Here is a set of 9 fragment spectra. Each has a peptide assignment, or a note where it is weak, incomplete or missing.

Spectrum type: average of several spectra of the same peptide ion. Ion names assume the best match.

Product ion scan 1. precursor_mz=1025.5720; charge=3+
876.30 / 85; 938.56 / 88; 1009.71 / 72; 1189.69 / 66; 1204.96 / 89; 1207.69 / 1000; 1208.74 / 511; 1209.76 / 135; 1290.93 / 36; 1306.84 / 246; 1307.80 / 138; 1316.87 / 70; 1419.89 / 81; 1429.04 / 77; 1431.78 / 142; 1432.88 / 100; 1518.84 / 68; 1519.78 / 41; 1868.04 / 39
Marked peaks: 938.56 -> y6, 1009.71 -> y7, 1207.69 -> y9, 1306.84 -> y10, 1419.89 -> y11, 1316.87 -> b9, 1431.78 -> b10, 1518.84 -> b11, 1868.04 -> b14, 1204.96 -> b20^2+, 1189.69 -> y9-H2O, 876.30 -> b13-H2O^2+, 1208.74 -> y9 iso1, 1307.80 -> y10 iso1, 1432.88 -> b10 iso1, 1519.78 -> b11 iso1
Possible identities: {"[iTRAQ8plex]-IC[Carbamidomethyl]DGILNLLDSHLVPTASLAESK[iTRAQ8plex]": 0.90}
PTMs: an iTRAQ 8-plex tag on the N-terminus, carbamidomethylation on C2 and an iTRAQ 8-plex tag on K23; Chemical formula: C121[13C]14H228N34[15N]2O42S; Source protein: 14-3-3-like protein GF14 nu (GRF7, Q96300)

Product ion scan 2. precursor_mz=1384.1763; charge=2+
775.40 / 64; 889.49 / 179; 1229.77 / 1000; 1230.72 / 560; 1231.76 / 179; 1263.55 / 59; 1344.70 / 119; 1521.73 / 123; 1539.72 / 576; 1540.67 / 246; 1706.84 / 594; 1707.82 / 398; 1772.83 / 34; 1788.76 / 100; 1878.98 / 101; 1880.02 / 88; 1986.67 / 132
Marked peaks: 1229.77 -> y7, 1344.70 -> y8, 1706.84 -> y11, 1878.98 -> y13, 775.40 -> b6, 889.49 -> b7, 1263.55 -> b11, 1788.76 -> b15, 1521.73 -> b13-NH3, 1230.72 -> y7 iso1, 1707.82 -> y11 iso1, 1880.02 -> y13 iso1
Possible identities: {"[iTRAQ8plex]-GGADLGNGDTTC[Carbamidomethyl]DSYTLWQK[iTRAQ8plex]": 0.90}
PTMs: an iTRAQ 8-plex tag on the N-terminus, carbamidomethylation on C12 and an iTRAQ 8-plex tag on K20; Chemical formula: C104[13C]14H183N31[15N]2O41S; Source protein: Myrosinase 1 (TGG1, P37702)

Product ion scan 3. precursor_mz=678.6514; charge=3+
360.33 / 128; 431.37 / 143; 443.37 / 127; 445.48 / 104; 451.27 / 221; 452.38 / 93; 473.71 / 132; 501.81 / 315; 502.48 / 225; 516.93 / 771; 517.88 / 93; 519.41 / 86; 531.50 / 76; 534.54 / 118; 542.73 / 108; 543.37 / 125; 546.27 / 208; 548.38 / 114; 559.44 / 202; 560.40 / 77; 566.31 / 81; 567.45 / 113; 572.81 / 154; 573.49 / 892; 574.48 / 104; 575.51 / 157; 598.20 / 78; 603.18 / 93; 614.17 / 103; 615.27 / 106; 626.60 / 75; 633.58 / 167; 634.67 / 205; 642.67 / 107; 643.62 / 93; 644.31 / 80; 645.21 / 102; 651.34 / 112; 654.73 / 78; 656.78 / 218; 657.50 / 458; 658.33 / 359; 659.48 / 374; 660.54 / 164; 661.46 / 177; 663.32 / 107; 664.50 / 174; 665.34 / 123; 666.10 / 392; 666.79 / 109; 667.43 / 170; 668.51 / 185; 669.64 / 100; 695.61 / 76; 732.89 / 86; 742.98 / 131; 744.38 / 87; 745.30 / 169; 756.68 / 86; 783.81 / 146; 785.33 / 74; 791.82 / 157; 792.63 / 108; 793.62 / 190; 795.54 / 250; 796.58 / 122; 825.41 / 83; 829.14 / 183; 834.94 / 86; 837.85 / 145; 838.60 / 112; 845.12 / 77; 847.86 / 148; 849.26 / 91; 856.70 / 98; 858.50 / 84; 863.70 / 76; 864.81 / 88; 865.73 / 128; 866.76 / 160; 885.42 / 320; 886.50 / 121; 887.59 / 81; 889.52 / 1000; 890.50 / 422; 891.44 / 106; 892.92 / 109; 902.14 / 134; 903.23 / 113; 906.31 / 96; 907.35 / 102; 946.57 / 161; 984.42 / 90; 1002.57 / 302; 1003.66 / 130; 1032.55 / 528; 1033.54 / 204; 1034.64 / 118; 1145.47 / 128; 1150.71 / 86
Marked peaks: 360.33 -> y4, 431.37 -> y5, 546.27 -> y6, 659.48 -> y7, 889.52 -> y9, 445.48 -> y9^2+, 1002.57 -> y10, 501.81 -> y10^2+, 575.51 -> y11^2+, 885.42 -> b4, 1032.55 -> b5, 516.93 -> b5^2+, 573.49 -> b6^2+, 902.14 -> b13^2+, 744.38 -> a3, 660.54 -> y7 iso1, 886.50 -> b4 iso1, 890.50 -> y9 iso1, 1003.66 -> y10 iso1, 1033.54 -> b5 iso1
Possible identities: {"[iTRAQ8plex]-M[Oxidation]C[Carbamidomethyl]C[Carbamidomethyl]LFIN[Deamidated]DLDAGAGR": 0.99}
PTMs: an iTRAQ 8-plex tag on the N-terminus, oxidation on M1, carbamidomethylation on C2, carbamidomethylation on C3 and deamidation on N7; Chemical formula: C77[13C]7H136N23[15N]O28S3; Source protein: Ribulose bisphosphate carboxylase/oxygenase activase, chloroplastic (RCA, P10896)

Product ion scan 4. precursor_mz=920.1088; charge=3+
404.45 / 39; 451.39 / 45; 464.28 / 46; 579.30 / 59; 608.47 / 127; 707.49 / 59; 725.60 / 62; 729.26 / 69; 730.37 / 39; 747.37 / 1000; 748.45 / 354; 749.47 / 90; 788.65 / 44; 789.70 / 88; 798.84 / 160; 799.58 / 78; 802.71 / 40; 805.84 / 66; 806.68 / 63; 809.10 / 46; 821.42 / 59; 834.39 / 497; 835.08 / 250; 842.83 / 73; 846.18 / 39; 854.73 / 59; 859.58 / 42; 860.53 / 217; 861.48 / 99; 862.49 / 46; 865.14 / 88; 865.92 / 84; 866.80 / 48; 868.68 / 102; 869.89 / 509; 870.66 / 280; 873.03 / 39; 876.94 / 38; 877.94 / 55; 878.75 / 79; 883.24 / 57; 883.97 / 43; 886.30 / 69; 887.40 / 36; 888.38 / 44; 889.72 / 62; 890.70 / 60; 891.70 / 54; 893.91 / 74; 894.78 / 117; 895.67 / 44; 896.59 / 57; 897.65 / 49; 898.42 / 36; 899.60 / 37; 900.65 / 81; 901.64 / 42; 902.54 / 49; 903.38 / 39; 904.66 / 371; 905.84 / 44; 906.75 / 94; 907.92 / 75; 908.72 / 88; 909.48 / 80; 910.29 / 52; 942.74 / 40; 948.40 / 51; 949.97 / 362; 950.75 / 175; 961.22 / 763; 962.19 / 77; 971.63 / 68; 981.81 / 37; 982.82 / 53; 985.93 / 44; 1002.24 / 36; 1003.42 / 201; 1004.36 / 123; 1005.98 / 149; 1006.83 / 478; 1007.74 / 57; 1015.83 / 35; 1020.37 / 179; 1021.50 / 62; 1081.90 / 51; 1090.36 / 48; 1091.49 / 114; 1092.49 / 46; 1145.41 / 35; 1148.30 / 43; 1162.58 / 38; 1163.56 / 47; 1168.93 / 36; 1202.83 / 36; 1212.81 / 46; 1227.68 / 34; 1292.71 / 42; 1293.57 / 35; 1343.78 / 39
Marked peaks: 464.28 -> y3, 579.30 -> y4, 747.37 -> y6, 860.53 -> y7, 1020.37 -> y8, 1091.49 -> y9, 1162.58 -> y10, 404.45 -> b1, 799.58 -> b5, 798.84 -> b11^2+, 834.39 -> b12^2+, 869.89 -> b13^2+, 949.97 -> b14^2+, 1006.83 -> b15^2+, 1003.42 -> y8-NH3, 748.45 -> y6 iso1, 861.48 -> y7 iso1, 1004.36 -> y8-NH3 iso1, 1021.50 -> y8 iso1, 1092.49 -> y9 iso1
Possible identities: {"[iTRAQ8plex]-VGQPIQTYEEFAAC[Carbamidomethyl]LPADEC[Carbamidomethyl]R": 0.99}
PTMs: an iTRAQ 8-plex tag on the N-terminus, carbamidomethylation on C14 and carbamidomethylation on C20; Chemical formula: C112[13C]7H184N31[15N]O39S2; Source protein: Actin-depolymerizing factor 1 (ADF1, Q39250)

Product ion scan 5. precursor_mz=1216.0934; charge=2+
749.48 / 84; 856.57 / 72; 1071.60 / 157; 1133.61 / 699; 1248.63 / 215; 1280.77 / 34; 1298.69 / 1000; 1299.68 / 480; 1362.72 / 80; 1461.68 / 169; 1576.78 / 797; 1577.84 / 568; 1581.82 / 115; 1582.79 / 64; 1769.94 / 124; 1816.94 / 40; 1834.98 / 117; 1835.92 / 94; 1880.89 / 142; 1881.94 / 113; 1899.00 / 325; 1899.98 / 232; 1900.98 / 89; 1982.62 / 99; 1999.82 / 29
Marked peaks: 1133.61 -> y6, 1248.63 -> y7, 1581.82 -> y10, 1769.94 -> y12, 1899.00 -> y13, 749.48 -> b4, 1298.69 -> b9, 1461.68 -> b10, 1576.78 -> b11, 1880.89 -> y13-H2O, 1280.77 -> b9-H2O, 1834.98 -> b13-NH3, 1299.68 -> b9 iso1, 1577.84 -> b11 iso1, 1582.79 -> y10 iso1, 1835.92 -> b13-NH3 iso1, 1899.98 -> y13 iso1
Possible identities: {"[iTRAQ8plex]-LDESTGYIDYDQM[Oxidation]EK[iTRAQ8plex]": 0.99}
PTMs: an iTRAQ 8-plex tag on the N-terminus, oxidation on M13 and an iTRAQ 8-plex tag on K15; Chemical formula: C91[13C]14H163N23[15N]2O38S; Source protein: Serine hydroxymethyltransferase 1, mitochondrial (SHM1, Q9SZJ5)

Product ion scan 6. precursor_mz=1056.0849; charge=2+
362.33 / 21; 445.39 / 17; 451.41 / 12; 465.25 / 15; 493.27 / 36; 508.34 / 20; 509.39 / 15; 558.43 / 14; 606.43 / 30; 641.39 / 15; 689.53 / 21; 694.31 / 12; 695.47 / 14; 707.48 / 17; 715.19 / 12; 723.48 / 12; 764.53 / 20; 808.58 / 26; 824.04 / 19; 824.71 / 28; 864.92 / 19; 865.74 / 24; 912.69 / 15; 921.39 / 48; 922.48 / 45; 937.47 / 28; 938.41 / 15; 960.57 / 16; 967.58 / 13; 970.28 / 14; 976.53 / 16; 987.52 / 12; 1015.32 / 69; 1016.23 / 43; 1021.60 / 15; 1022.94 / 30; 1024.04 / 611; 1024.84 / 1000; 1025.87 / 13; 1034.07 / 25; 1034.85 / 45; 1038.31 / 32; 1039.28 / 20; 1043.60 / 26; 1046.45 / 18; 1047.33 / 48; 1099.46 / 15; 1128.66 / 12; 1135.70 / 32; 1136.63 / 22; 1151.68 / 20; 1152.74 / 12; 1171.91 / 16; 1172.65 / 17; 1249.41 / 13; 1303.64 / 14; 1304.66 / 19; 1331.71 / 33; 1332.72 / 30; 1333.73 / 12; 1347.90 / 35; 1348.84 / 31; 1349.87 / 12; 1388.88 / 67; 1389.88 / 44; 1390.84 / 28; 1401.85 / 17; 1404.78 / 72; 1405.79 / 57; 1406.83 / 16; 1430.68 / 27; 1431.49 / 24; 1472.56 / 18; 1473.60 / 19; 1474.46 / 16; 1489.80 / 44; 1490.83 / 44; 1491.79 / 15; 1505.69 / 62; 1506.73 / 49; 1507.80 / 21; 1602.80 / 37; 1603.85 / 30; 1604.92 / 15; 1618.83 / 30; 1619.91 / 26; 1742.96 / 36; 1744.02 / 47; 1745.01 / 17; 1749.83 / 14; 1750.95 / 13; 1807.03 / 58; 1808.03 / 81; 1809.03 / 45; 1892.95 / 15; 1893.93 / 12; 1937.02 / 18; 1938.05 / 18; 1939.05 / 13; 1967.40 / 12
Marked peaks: 508.34 -> y4, 808.58 -> y6, 921.39 -> y7, 1135.70 -> y9, 1331.71 -> y11, 1388.88 -> y12, 1489.80 -> y13, 1602.80 -> y14, 362.33 -> b1, 1136.63 -> y9 iso1, 1332.72 -> y11 iso1, 1490.83 -> y13 iso1
Possible identities: {"[iTRAQ8plex]-GM[Oxidation]LTGPVTILNWSFVR": 0.60, "[iTRAQ8plex]-GMLTGPVTILNW[Oxidation]SFVR": 0.30}
The peaks do not settle the modification site.

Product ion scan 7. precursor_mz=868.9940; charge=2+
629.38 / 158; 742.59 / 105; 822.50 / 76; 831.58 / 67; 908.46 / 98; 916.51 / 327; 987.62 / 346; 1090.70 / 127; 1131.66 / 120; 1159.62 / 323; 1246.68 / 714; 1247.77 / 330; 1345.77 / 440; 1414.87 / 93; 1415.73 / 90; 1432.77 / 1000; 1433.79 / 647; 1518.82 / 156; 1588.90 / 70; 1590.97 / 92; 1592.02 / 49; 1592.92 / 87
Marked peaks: 629.38 -> y5, 742.59 -> y6, 916.51 -> y8, 987.62 -> y9, 1159.62 -> y11, 1246.68 -> y12, 1345.77 -> y13, 908.46 -> b7, 1090.70 -> b9-H2O, 1432.77 -> b12-NH3, 1247.77 -> y12 iso1, 1433.79 -> b12-NH3 iso1
Possible identities: {"[iTRAQ8plex]-SVSTAASSLVQNLR": 0.99}
PTMs: an iTRAQ 8-plex tag on the N-terminus; Chemical formula: C66[13C]7H129N22[15N]O25

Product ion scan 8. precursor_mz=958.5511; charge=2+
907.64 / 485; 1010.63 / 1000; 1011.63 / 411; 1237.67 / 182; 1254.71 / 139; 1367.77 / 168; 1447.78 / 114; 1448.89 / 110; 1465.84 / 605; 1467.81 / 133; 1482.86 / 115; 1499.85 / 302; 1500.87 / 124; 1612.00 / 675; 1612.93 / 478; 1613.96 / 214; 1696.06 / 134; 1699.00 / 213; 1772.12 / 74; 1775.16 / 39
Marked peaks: 1010.63 -> b6, 1465.84 -> b11, 1447.78 -> b11-H2O, 1011.63 -> b6 iso1, 1448.89 -> b11-H2O iso1
Possible identities: {"[iTRAQ8plex]-LVYTNDGGEIVK[iTRAQ8plex]": 0.60}

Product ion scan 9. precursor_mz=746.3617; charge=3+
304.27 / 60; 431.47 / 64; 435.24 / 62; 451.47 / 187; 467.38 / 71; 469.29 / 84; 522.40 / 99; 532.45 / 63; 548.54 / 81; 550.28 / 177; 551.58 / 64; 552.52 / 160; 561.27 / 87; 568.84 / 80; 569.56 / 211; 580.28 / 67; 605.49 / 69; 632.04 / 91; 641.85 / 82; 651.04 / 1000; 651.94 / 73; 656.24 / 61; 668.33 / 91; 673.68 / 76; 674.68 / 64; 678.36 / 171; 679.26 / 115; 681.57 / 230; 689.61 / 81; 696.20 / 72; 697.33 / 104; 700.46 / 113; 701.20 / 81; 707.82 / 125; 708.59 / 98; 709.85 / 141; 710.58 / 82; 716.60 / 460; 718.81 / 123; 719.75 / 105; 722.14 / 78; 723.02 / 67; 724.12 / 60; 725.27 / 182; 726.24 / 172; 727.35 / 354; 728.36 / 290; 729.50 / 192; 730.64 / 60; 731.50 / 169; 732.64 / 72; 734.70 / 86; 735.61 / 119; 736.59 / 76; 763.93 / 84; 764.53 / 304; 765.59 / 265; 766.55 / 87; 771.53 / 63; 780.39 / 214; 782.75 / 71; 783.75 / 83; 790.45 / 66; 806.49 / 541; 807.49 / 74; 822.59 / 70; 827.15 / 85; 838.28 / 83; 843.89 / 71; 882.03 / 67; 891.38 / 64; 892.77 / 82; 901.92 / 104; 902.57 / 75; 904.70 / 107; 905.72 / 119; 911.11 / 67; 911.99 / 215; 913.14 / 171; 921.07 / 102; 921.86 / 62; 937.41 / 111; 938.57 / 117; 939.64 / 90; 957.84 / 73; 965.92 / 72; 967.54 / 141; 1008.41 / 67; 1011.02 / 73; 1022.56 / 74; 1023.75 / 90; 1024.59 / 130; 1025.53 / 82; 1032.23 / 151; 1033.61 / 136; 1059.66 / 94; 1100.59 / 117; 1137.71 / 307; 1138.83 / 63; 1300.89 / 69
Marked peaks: 304.27 -> y2, 435.24 -> y3, 550.28 -> y4, 678.36 -> y5, 806.49 -> y7, 937.41 -> y8, 469.29 -> y8^2+, 1100.59 -> y9, 1024.59 -> b6, 1137.71 -> b7, 1300.89 -> b8, 651.04 -> b8^2+, 716.60 -> b9^2+, 780.39 -> b11^2+, 901.92 -> b13^2+, 967.54 -> b14^2+, 1032.23 -> b15^2+, 771.53 -> b11-H2O^2+, 807.49 -> y7 iso1, 1025.53 -> b6 iso1, 1138.83 -> b7 iso1
Possible identities: {"[iTRAQ8plex]-FGLQ[Deamidated]C[Carbamidomethyl]IIYMGAQDMER": 0.90}
PTMs: an iTRAQ 8-plex tag on the N-terminus, deamidation on Q4 and carbamidomethylation on C5; Chemical formula: C90[13C]7H153N24[15N]O29S3; Source protein: Tryptophan synthase beta chain 2, chloroplastic (TSB2, P25269)

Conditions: The biological source of the sample is Arabidopsis thaliana. Fragmentation mode: CID. Fragment masses are of low resolution, good to about 0.5 m/z.